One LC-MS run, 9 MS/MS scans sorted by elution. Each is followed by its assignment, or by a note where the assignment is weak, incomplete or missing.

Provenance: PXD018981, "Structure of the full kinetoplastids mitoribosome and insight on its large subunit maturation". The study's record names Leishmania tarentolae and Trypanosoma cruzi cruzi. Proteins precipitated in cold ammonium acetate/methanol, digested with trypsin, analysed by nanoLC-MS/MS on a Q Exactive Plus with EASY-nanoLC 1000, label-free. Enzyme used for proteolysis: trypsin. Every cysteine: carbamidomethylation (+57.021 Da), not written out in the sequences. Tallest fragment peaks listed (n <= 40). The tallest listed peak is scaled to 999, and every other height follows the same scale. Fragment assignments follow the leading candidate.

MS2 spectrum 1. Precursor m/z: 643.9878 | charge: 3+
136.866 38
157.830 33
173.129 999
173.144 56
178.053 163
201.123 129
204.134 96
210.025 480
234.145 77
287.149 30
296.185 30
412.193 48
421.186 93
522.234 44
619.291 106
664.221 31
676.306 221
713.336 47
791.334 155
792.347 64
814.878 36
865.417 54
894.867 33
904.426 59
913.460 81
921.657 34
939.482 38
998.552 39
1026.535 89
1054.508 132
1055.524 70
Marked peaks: 204.134 [y2 +GK] | 421.186 [y4 +GC] | 522.234 [y5 +T] | 619.291 [y6 +P] | 676.306 [y7 +G] | 791.334 [y8 +D] | 904.426 [y9 +I] | 865.417 [y17(2+)] | 201.123 [b2 +SL] | 913.460 [b9] | 1026.535 [b10 +I] | 173.129 [a2] | 412.193 [TN[Ammonia-loss]GR internal]
Leading candidate: SLTN[Ammonia-loss]GRPGFIIDGPTGCGK
Confidence: 65%
Lower-ranked matches: other - 35%

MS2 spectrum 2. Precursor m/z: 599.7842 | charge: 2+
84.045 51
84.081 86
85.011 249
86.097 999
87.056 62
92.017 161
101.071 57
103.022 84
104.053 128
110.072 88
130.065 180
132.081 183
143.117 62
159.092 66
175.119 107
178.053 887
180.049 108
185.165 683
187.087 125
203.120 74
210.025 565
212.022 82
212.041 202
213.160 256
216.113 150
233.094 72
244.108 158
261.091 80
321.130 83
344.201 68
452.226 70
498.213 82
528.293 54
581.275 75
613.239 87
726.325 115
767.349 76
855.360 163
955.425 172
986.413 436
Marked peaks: 175.119 [y1 +R] | 498.213 [y3 +CY] | 613.239 [y4 +D] | 726.325 [y5 +L] | 855.360 [y6 +E] | 986.413 [y7 +M] | 213.160 [b2 +IV] | 344.201 [b3 +M] | 185.165 [a2] | 233.094 [ME-28 internal] | 261.091 [ME internal] | 84.045 [Imm-E-18] | 86.097 [Imm-L/I] | 104.053 [Imm-M]
Leading candidate: IVMELDCYR
Confidence: 99%
Chemical formula: C51H83N13O16S2
Precursor mass error: +1.4 ppm
Peptide ends: one end was not made by the enzyme
Order taken from the database: I1-V2, C7-Y8

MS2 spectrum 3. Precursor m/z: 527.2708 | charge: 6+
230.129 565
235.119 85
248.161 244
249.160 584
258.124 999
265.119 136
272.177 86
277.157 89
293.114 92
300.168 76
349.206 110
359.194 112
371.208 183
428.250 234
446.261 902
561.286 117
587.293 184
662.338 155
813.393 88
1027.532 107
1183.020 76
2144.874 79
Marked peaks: 248.161 [y2 +TK] | 349.206 [y3 +T] | 446.261 [y4 +P] | 561.286 [y5 +D] | 662.338 [y6 +T] | 258.124 [b2 +AW] | 371.208 [b3 +L] | 428.250 [y4-18] | 230.129 [a2] | 235.119 [HP internal] | 249.160 [LY-28 internal] | 265.119 [YE-28 internal] | 272.177 [WL-28 internal] | 277.157 [LY internal] | 293.114 [YE internal] | 300.168 [WL internal]
Leading candidate: AWLYEDGVHPHAEKNPRPLVWTDPTTK as its M+1 isotope
Confidence: 90%
Chemical formula: C145H213N39O41
Order taken from the database: A1-W2, Y4-W21, T26-K27

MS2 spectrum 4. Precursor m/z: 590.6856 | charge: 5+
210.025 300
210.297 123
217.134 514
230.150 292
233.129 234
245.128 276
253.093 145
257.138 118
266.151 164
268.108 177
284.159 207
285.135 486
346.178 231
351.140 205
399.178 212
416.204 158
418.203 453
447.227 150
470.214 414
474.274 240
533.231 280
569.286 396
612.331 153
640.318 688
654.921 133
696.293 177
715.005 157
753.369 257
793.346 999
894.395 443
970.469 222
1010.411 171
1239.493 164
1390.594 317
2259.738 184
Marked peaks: 418.203 [y3 +QDR] | 533.231 [y4 +D] | 696.293 [y5 +Y] | 793.346 [y6 +P] | 894.395 [y7 +T] | 1390.594 [y11] | 569.286 [b5] | 640.318 [b6 +A] | 266.151 [PSV-18 internal] | 284.159 [PSV internal] | 346.178 [PFT internal] | 399.178 [FHN internal] | 470.214 [FHNA internal]
Leading candidate: AVFHNAPSVYPFTKPFHDTPYDQDR
Confidence: 90%
Chemical formula: C137H189N35O39
Precursor mass error: +1.2 ppm
Peptide ends: one end was not made by the enzyme
Order taken from the database: A1-N5, P7-K14, P15-D18, Q23-R25

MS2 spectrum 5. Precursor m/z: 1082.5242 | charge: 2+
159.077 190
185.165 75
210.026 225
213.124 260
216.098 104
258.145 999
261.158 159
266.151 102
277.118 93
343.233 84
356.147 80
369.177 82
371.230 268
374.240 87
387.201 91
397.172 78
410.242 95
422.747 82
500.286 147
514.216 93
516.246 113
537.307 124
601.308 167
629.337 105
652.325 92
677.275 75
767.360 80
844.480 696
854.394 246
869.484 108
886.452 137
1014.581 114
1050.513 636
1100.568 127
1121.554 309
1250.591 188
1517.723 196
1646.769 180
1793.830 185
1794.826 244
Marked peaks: 261.158 [y2 +NK] | 374.240 [y3 +L] | 537.307 [y4 +Y] | 652.325 [y5 +D] | 767.360 [y6 +D] | 854.394 [y7 +S] | 1050.513 [y9 +PV] | 1121.554 [y10 +A] | 1250.591 [y11 +E] | 1517.723 [y14 +N[Ammonia-loss]GI] | 1646.769 [y15 +E] | 1793.830 [y16 +F] | 159.077 [b2 +SA] | 258.145 [b3 +V] | 371.230 [b4 +I] | 500.286 [b5-18] | 629.337 [b6-18] | 343.233 [a4] | 277.118 [FE internal] | 397.172 [EN[Ammonia-loss]GI internal] | 514.216 [PVSDD internal] | 1794.826 [y16 M+1]
Leading candidate: SAVIFEN[Ammonia-loss]GIEAPVSDDYLNK
Confidence: 70%
Lower-ranked matches: other - 30%

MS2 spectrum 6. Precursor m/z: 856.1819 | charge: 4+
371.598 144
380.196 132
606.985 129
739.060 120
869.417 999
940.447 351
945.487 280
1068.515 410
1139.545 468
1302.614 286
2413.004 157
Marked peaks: 869.417 [y7] | 940.447 [y8 +A] | 1068.515 [y9 +Q] | 1139.545 [y10 +A] | 1302.614 [y11 +Y] | 945.487 [b9] | 380.196 [ELH internal]
Leading candidate: RGMGTLSIEAPLERDLELHYAQAPSYEAFR as its M+1 isotope
Confidence: 60%
Lower-ranked matches: other - 40%

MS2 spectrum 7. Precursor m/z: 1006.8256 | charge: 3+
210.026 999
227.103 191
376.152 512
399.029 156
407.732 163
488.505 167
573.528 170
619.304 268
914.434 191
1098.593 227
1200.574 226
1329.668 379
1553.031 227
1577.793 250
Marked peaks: 619.304 [y7] | 914.434 [y10 +SHA] | 1200.574 [y13 +NTA] | 376.152 [b3 +DPY] | 1329.668 [b12]
Leading candidate: DPYVSFLSHVALPEVYNTASHAGAGASEK as its M+1 isotope
Confidence: 55%
Lower-ranked matches: other - 45%

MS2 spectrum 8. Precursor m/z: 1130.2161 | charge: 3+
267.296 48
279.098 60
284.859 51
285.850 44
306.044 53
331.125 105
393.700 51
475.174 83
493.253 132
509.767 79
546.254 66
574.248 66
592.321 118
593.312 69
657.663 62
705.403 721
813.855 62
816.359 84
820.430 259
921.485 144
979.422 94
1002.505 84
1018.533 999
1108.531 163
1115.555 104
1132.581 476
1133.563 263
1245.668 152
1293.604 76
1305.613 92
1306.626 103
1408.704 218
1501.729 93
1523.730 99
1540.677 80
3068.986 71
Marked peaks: 493.253 [y4] | 592.321 [y5 +V] | 705.403 [y6 +L] | 820.430 [y7 +N[Deamidated]] | 921.485 [y8 +T] | 1018.533 [y9 +P] | 509.767 [y9(2+)] | 1132.581 [y10 +N] | 1245.668 [y11 +L] | 1408.704 [y12 +Y] | 1523.730 [y13 +D] | 331.125 [b3 +TND] | 475.174 [b5 +SG] | 574.248 [b6 +V] | 816.359 [b8 +NQ] | 979.422 [b9 +Y] | 1305.613 [b12 +GLR] | 1501.729 [b14 +PV] | 1115.555 [y10-17] | 546.254 [a6] | 279.098 [YD internal] | 1306.626 [b12 M+1]
Leading candidate: TNDSGVNQYGLRPVNSYDYLNPTN[Deamidated]LVNFGR
Confidence: 99%
Chemical formula: C148H222N42O50
Precursor mass error: +4.3 ppm
Order taken from the database: T1-D3, S4-G5, N7-Q8, G10-R12, P13-V14, N15-Y17, N27-R30

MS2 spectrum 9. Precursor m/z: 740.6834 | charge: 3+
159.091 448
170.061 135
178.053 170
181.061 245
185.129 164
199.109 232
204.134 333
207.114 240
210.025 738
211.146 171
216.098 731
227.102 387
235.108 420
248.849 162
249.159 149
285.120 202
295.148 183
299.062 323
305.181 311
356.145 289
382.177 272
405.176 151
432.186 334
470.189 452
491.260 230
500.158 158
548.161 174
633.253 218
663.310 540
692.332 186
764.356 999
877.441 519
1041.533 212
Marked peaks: 204.134 [y2 +GK] | 305.181 [y3 +T] | 491.260 [y4 +W] | 663.310 [y6 +GD] | 764.356 [y7 +T] | 877.441 [y8 +I] | 216.098 [b2 +SQ] | 285.120 [b3-18] | 432.186 [b4-18] | 692.332 [b6-18] | 199.109 [PE-28 internal] | 207.114 [SF-28 internal] | 227.102 [PE internal] | 235.108 [SF internal] | 356.145 [PEE internal] | 382.177 [SFF internal] | 470.189 [PEEN internal] | 633.253 [PEENY internal] | 159.091 [Imm-W]
Leading candidate: SQSFFLPEENYITGDWTGK as its M+1 isotope
Confidence: 90%
Chemical formula: C102H143N23O33
Order taken from the database: S1-Q2, S3-Y11, G14-D15, G18-K19